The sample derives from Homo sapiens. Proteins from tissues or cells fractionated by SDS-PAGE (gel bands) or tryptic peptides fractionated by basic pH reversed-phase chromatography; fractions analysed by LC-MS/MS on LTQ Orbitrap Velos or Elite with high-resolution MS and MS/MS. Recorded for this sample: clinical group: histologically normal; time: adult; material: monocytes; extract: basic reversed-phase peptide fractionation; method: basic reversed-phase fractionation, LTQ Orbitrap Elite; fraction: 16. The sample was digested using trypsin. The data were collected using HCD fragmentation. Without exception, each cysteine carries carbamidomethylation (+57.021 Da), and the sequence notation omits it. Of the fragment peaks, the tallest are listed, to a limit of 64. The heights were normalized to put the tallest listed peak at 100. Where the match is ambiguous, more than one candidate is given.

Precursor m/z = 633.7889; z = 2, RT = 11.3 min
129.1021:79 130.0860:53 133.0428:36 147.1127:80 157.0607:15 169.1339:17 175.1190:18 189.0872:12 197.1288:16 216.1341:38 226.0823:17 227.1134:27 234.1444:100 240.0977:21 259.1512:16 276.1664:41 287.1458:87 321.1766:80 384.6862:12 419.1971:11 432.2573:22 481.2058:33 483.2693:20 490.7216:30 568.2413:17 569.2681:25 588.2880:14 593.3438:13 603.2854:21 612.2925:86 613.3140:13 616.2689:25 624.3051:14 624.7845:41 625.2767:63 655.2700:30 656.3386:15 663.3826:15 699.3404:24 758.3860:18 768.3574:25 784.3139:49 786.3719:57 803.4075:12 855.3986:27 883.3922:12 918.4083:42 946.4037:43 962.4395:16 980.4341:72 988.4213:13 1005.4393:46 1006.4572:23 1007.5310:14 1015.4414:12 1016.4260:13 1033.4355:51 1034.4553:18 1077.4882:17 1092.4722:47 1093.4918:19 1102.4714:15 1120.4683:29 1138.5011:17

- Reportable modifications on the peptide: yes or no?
  Yes, list carbamylation on the N-terminus.

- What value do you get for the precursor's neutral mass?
  That works out to 1265.563 Da: (m/z − 1.00728) × 2.

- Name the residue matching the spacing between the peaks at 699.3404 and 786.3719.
  With a residue mass of 87.0320, serine (S) matches the gap of 87.0315.

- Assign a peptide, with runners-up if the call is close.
  (carb)-SRPVESSCSSK [99%]

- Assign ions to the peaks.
  147.1127 (y1); 234.1444 (y2); 321.1766 (y3); 481.2058 (y4); 568.2413 (y5); 655.2700 (y6); 784.3139 (y7); 980.4341 (y9); 490.7216 (y9^2); 287.1458 (b2); 483.2693 (b4); 699.3404 (b6); 786.3719 (b7); 946.4037 (b8); 1033.4355 (b9); 1120.4683 (b10); 129.1021 (y1-H2O); 130.0860 (y1-NH3); 216.1341 (y2-H2O); 768.3574 (b7-H2O); 384.6862 (b7-H2O^2); 259.1512 (a2); 918.4083 (a8); 1005.4393 (a9); 1092.4722 (a10); 624.7845 (precursor-H2O^2); 625.2767 (precursor-NH3^2); 169.1339 (int. PV-CO); 197.1288 (int. PV); 133.0428 (immonium C(cam))

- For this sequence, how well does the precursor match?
  With a calculated m/z of 633.7908, the error comes to -3.0 ppm.

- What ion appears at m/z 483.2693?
  The peak at m/z 483.2693 comes from b4, that is, the first 4 residues (SRPV), charge 1+.